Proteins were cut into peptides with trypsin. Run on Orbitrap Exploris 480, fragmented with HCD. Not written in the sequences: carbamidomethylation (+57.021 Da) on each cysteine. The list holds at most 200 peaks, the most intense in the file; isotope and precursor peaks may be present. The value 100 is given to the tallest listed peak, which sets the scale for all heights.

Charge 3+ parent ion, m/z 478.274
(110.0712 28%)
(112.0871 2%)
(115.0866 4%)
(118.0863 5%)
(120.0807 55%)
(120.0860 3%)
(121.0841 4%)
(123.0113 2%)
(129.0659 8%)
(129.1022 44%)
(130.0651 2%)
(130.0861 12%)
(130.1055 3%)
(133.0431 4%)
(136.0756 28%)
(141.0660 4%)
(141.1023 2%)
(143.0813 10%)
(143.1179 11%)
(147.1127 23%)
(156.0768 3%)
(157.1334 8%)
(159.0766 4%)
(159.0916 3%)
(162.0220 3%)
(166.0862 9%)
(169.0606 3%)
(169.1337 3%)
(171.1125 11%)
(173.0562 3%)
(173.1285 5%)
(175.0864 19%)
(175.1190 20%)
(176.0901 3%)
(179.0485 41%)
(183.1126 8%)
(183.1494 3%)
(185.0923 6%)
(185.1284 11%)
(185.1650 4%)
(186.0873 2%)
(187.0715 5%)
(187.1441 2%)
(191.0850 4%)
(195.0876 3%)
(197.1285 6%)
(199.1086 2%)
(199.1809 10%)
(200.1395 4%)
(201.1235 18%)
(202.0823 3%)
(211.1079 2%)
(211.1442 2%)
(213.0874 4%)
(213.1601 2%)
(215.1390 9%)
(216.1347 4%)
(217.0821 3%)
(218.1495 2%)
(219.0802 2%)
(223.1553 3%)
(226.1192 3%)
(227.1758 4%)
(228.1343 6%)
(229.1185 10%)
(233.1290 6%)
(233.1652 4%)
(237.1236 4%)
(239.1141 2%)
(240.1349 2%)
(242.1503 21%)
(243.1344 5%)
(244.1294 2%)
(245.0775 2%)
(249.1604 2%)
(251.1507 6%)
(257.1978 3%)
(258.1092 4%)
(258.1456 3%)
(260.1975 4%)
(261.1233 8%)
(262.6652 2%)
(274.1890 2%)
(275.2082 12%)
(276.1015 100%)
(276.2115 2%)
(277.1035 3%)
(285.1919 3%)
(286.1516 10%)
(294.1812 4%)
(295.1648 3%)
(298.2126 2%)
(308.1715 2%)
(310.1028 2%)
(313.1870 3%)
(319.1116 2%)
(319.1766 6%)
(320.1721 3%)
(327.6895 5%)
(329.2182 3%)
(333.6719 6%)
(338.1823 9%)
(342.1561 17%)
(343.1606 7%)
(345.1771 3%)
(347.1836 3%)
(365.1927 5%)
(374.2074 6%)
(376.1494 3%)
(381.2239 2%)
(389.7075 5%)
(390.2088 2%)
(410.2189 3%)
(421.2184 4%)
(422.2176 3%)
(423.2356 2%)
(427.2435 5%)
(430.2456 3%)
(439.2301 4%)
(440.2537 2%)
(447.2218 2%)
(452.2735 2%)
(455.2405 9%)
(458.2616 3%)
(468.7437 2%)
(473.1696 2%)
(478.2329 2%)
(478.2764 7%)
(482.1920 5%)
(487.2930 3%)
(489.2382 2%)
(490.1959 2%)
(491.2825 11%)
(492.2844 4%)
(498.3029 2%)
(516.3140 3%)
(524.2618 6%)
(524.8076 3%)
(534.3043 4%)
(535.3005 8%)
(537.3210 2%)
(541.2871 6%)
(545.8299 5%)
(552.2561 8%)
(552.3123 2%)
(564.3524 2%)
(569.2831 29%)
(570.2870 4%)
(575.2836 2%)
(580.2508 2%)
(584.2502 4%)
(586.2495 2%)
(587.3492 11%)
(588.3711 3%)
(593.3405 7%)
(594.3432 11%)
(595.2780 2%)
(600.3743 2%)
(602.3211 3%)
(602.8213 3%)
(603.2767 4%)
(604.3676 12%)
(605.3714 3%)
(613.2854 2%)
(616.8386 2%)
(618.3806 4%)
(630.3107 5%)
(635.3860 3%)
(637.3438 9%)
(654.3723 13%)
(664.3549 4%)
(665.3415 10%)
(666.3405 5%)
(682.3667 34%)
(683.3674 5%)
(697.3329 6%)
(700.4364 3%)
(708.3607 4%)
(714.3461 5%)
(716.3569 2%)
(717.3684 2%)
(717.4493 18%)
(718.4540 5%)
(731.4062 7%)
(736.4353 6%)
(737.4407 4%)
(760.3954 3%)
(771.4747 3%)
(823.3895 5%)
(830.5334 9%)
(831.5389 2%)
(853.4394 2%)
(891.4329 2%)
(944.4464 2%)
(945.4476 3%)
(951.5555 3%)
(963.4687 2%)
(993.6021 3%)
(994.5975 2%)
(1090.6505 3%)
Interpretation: LNDPYILITDKK
P(correct): 99%
Modifications: none; Intensity explained: 19%; Bond coverage: 9 of 11; Residues whose order the peaks leave open: L1-N2, T9-D10
Labelled peaks: 129.1022 y1-18 | 130.0861 y1-17 | 130.1055 y1-18 M+1 | 136.0756 immonium Y | 147.1127 y1 | 200.1395 a2 | 211.1079 b2-17 | 228.1343 b2 | 257.1978 y2-18 | 275.2082 y2 | 276.2115 y2 M+1 | 478.2764 precursor^3 | 491.2825 y4 | 492.2844 y4 M+1 | 537.3210 y9-17^2 | 545.8299 y9^2 | 575.2836 a5 | 586.2495 b5-17 | 594.3432 y10-18^2 | 603.2767 b5 | 604.3676 y5 | 605.3714 y5 M+1 | 716.3569 b6 | 717.4493 y6 | 718.4540 y6 M+1 | 830.5334 y7 | 831.5389 y7 M+1 | 993.6021 y8 | 994.5975 y8 M+1 | 1090.6505 y9